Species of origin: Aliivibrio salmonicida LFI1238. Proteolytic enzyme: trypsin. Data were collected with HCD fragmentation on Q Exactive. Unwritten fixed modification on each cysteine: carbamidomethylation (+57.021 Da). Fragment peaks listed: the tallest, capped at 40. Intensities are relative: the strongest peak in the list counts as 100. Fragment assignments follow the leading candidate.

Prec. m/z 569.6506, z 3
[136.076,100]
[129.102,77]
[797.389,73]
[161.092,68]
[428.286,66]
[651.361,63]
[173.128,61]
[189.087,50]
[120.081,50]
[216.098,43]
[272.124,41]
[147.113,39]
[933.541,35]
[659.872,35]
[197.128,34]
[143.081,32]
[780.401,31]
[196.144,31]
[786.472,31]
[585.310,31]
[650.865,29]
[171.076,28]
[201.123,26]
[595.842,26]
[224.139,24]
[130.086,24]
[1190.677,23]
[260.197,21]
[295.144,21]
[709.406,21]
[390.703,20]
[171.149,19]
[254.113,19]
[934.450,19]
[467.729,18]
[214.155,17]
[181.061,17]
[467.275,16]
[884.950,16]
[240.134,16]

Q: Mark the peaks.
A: [(120.08, "Imm-F"), (129.10, "y1-H2O"), (130.09, "y1-NH3"), (147.11, "y1"), (161.09, "a2"), (171.08, "b2-H2O"), (173.13, "int. TV-CO"), (189.09, "b2"), (201.12, "int. TV"), (260.20, "y2"), (272.12, "b3-H2O"), (428.29, "y4"), (467.28, "y8++"), (595.84, "y11++"), (650.87, "y12-H2O++"), (651.36, "y12-NH3++"), (659.87, "y12++"), (709.41, "y13++"), (786.47, "y7"), (933.54, "y8"), (1190.68, "y11")]

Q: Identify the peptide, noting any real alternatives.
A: TSTVQGSIFTKEPAIK
ID confidence: 99%

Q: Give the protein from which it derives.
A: Anthranilate synthase component 1 (trpE, B6EJA7), residues 211 to 226.

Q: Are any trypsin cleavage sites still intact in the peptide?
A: It contains 1, located after K11.

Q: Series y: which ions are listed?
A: y1, y2, y4, y7, y8, y11, y12 and y13.

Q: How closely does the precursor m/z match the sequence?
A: Taking 569.6490 as the calculated m/z, the error equals +2.9 ppm.